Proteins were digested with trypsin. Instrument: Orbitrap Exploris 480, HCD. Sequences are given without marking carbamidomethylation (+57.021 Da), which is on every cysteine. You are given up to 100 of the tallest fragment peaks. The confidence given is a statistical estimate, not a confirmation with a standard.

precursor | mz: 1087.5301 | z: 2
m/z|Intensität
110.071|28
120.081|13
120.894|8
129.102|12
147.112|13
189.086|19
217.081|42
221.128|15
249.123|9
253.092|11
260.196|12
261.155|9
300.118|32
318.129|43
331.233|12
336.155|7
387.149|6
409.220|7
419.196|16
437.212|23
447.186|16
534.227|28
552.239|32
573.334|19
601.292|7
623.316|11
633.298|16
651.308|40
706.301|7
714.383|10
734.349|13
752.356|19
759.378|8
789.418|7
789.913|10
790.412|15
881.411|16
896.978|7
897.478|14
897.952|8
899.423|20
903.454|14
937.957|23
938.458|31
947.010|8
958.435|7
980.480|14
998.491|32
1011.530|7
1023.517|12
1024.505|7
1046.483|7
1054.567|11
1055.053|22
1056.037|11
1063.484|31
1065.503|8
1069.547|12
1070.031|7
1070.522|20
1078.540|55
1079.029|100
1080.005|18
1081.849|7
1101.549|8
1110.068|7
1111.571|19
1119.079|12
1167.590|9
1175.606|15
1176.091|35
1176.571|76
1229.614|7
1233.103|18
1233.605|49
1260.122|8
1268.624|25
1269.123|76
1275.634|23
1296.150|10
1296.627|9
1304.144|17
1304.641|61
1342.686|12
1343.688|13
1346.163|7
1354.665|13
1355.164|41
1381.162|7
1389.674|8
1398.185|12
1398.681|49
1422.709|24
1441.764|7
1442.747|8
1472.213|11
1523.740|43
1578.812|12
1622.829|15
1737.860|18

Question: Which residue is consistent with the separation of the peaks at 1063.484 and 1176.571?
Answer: The peaks are 113.087 apart, matching leucine or isoleucine (L/I) with residue mass 113.084.

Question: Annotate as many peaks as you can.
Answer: 110.07 is imm. H, 120.08 is imm. F, 129.10 is y1-H2O, 147.11 is y1, 221.13 is int. TF-CO, 249.12 is int. TF, 253.09 is int. HD, 260.20 is y2, 331.23 is y3, 409.22 is a4, 437.21 is b4, 534.23 is b5-H2O, 552.24 is b5, 573.33 is y5, 623.32 is a6, 633.30 is b6-H2O, 651.31 is b6, 734.35 is b7-H2O, 752.36 is b7, 789.42 is y7, 881.41 is b8-H2O, 899.42 is b8, 903.45 is y8, 937.96 is y16^2+, 938.46 is y16^2+ isotope, 980.48 is b9-H2O, 998.49 is b9, 1063.48 is y9, 1079.03 is parent-NH3^2+, 1111.57 is b10, 1176.57 is y10, 1275.63 is y11, 1422.71 is y12, 1523.74 is y13, 1622.83 is y14, 1737.86 is y15

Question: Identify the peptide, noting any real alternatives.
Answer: EGIHDVTFVLCNTDNQALK [0.99]
Likely also present: SETFSTAADNQSEVTIHVLQGERPMAAQNK (3+), giving 217.08 is b2, 261.16 is y2, 318.13 is b3, 759.38 is y7, 1101.55 is y10, 1342.69 is y12, 1441.76 is y13, 1578.81 is y14